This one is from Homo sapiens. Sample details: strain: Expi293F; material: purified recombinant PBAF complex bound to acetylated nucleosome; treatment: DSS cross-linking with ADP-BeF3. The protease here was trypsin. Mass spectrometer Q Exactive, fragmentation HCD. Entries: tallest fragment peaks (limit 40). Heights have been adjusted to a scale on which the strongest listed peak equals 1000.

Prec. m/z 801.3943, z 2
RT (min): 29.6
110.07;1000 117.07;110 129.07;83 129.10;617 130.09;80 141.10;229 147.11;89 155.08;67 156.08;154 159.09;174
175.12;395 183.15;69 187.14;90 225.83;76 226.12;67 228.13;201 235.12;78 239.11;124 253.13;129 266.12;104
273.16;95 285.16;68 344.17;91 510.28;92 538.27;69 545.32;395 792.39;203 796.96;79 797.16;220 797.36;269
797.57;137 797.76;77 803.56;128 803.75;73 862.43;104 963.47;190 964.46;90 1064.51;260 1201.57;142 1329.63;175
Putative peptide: (+57.02)-SKGAHTTMADALWR
Posterior probability: 0.50
Other contenders: SK(+57.02)GAHTTMADALWR 0.25
Measured neutral mass: 1600.774 Da
Fragment annotation (first sequence):
ion	m/z
y1	175.12
y4	545.32
y7	862.43
y8	963.47
y9	1064.51
y10	1201.57
y12	1329.63
b2	273.16
b5	538.27
y2-NH3	344.17
a1	117.07
a5	510.28
precursor-H2O++	792.39
int. GA	129.07
int. HT	239.11
int. GAH	266.12
imm. H	110.07
imm. W	159.09